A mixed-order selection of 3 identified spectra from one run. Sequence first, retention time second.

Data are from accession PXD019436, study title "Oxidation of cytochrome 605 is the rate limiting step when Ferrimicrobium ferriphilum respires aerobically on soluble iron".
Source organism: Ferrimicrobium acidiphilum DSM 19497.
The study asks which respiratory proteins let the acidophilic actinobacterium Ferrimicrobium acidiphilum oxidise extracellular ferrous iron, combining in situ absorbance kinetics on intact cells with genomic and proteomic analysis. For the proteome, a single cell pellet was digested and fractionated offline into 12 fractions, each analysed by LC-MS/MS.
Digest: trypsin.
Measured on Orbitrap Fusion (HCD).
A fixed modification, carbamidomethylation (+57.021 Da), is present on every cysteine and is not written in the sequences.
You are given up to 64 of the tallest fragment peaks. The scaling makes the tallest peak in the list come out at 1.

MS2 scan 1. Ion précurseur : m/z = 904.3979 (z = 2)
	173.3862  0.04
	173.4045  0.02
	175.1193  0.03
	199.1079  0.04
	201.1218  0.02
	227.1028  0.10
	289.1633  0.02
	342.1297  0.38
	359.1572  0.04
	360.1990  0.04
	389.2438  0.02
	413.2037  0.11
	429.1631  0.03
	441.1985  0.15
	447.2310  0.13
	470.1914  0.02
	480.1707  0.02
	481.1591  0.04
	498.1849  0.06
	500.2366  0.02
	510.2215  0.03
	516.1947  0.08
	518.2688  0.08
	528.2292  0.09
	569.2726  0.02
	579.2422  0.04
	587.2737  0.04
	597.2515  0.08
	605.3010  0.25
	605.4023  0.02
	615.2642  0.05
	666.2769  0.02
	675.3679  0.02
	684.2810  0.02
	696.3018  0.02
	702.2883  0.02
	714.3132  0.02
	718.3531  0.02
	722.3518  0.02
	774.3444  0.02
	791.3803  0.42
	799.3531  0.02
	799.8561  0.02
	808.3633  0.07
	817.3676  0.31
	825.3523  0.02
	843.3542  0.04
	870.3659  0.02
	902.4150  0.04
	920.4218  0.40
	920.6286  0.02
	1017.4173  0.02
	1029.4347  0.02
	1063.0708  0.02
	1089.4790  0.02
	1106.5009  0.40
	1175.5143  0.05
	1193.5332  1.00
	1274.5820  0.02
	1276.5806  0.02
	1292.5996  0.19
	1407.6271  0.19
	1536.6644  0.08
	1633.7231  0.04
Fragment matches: 175.1193 (y1 +R), 289.1633 (y2 +N), 360.1990 (y3 +A), 447.2310 (y4 +S), 518.2688 (y5 +A), 605.3010 (y6 +S), 791.3803 (y7 +W), 920.4218 (y8 +E), 1106.5009 (y9 +W), 1193.5332 (y10 +S), 1292.5996 (y11 +V), 1407.6271 (y12 +D), 1536.6644 (y13 +E), 1633.7231 (y14 +P), 817.3676 (y14^2), 516.1947 (b5), 615.2642 (b6 +V), 702.2883 (b7 +S), 1017.4173 (b9 +WE), 902.4150 (y8-H2O), 1089.4790 (y9-NH3), 1175.5143 (y10-H2O), 1274.5820 (y11-H2O), 808.3633 (y14-H2O^2), 498.1849 (b5-H2O), 597.2515 (b6-H2O), 684.2810 (b7-H2O), 870.3659 (b8-H2O), 199.1079 (internal PE-CO), 227.1028 (internal PE), 342.1297 (internal PED), 429.1631 (internal SPED), 441.1985 (internal PEDV), 528.2292 (internal PEDVS), 714.3132 (internal PEDVSW)
Peptide matches:
* SSPEDVSWEWSASANR (prob. 0.99)
RT (min): 32.6

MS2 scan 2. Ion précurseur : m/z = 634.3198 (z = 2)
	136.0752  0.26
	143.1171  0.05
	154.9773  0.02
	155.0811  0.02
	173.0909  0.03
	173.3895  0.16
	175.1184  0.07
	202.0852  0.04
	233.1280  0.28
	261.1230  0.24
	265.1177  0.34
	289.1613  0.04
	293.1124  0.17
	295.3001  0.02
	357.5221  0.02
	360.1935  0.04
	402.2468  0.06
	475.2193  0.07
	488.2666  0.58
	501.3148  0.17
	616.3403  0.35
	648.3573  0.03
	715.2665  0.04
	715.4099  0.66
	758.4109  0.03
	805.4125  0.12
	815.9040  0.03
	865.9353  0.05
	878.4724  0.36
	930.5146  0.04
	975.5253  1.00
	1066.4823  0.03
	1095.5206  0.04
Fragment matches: 175.1184 (y1 +R), 289.1613 (y2 +N), 402.2468 (y3 +I), 501.3148 (y4 +V), 616.3403 (y5 +D), 715.4099 (y6 +V), 878.4724 (y7 +Y), 975.5253 (y8 +P), 488.2666 (y8^2), 293.1124 (b2 +YE), 265.1177 (a2), 233.1280 (internal PY-CO), 261.1230 (internal PY), 360.1935 (internal PYV), 475.2193 (internal PYVD), 136.0752 (immonium Y)
Peptide matches:
* YEPYVDVINR (prob. 0.99)
RT (min): 30.4

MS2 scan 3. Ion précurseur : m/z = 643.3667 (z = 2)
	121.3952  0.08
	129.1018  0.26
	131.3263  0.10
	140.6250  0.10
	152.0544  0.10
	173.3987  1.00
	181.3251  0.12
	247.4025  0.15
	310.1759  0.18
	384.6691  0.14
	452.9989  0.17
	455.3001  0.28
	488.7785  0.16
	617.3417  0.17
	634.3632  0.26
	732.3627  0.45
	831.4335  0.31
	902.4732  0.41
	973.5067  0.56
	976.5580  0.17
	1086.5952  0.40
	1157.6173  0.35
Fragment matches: 310.1759 (y2 +YK), 617.3417 (y5 +GLH), 732.3627 (y6 +N(deam)), 831.4335 (y7 +V), 902.4732 (y8 +A), 973.5067 (y9 +A), 1086.5952 (y10 +I), 1157.6173 (y11 +A), 455.3001 (b5), 976.5580 (b10), 488.7785 (b10^2), 129.1018 (y1-H2O), 634.3632 (parent-H2O^2)
Peptide matches:
* KAIAAVN(deam)GLHYK (prob. 0.99)
RT (min): 21.4